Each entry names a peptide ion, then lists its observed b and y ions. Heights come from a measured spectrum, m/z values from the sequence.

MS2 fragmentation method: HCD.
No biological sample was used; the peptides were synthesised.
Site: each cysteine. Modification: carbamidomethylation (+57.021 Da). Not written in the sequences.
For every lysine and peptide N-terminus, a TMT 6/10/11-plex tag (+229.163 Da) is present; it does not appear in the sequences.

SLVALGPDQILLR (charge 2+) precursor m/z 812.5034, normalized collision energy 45
175.119	689	y1
288.203	120	y2
317.202	999	b1
401.287	110	y3
430.286	819	b2
514.371	60	y4
529.355	709	b3
600.392	759	b4
642.430	460	y5
713.476	250	b5
757.457	20	y6
770.497	210	b6
854.509	30	y7
911.531	80	y8
982.577	70	b8
1024.615	40	y9
1095.652	60	y10
1110.636	20	b9
1194.720	30	y11
1307.805	20	y12

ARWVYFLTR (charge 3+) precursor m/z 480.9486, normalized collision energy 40
175.119	999	y1
229.158	539	b2++
276.167	180	y2
301.207	150	b1
322.198	100	b3++
371.732	190	b4++
389.251	370	y3
453.263	569	b5++
457.308	100	b2
526.798	579	b6++
536.319	649	y4
570.819	20	y8++
583.340	160	b7++
633.863	100	b8++
699.382	629	y5
742.456	50	b4
798.451	190	y6
905.519	100	b5
984.530	130	y7
1052.588	60	b6

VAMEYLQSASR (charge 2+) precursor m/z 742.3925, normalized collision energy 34
175.119	529	y1
262.151	110	y2
329.239	949	b1
333.188	80	y3
400.276	410	b2
420.220	140	y4
531.316	220	b3
548.279	100	y5
660.359	539	b4
661.363	210	y6
823.422	639	b5
824.426	490	y7
936.506	420	b6
953.469	250	y8
1064.565	170	b7
1084.509	370	y9
1155.546	999	y10
1222.634	50	b9
1309.666	100	b10